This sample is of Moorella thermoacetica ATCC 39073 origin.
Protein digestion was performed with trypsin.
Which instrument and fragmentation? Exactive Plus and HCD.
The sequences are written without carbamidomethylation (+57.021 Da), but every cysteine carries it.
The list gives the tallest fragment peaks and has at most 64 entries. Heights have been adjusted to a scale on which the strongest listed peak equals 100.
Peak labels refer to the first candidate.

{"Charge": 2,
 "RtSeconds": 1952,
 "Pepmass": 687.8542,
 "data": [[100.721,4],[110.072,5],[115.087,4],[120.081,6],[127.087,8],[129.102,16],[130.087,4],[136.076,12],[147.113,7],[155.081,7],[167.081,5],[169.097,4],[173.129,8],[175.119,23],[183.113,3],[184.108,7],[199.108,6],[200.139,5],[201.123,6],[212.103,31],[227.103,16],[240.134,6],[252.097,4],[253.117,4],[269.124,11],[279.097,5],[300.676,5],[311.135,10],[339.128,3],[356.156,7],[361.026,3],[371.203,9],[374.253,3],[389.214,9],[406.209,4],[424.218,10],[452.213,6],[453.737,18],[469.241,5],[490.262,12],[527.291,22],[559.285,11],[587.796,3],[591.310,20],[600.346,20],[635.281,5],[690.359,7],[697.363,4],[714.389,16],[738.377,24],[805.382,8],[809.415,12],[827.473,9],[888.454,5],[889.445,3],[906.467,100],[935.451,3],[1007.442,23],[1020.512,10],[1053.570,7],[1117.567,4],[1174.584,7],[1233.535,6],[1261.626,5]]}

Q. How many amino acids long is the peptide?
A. Length: 14 residues.

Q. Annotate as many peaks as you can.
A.
| m/z | ion |
|---|---|
| 147.113 | y_1 |
| 389.214 | y_4 |
| 490.262 | y_5 |
| 591.310 | y_6 |
| 738.377 | y_7 |
| 809.415 | y_8 |
| 906.467 | y_9 |
| 453.737 | y_9^2+ |
| 1020.512 | y_10 |
| 1117.567 | y_11 |
| 559.285 | y_11^2+ |
| 1174.584 | y_12 |
| 587.796 | y_12^2+ |
| 1261.626 | y_13 |
| 201.123 | b_2 |
| 469.241 | b_5 |
| 129.102 | y_1-H2O |
| 130.087 | y_1-NH3 |
| 371.203 | y_4-H2O |
| 888.454 | y_9-H2O |
| 889.445 | y_9-NH3 |
| 183.113 | b_2-H2O |
| 240.134 | b_3-H2O |
| 452.213 | b_5-NH3 |
| 173.129 | a_2 |
| 127.087 | internal GP-CO |
| 155.081 | internal GP |
| 169.097 | internal PA |
| 184.108 | internal PN-CO |
| 212.103 | internal PN |
| 269.124 | internal GPN |
| 356.156 | internal SGPN |
| 120.081 | Imm-F |

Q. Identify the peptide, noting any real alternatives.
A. ISGPNPAFTTGGQK
Match confidence: very strong
Alternatives: n/a

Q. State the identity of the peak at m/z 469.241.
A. Peak at m/z 469.241, assigned b_5: the first 5 residues (ISGPN), charge 1+.

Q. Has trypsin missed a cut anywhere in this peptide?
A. No site was missed.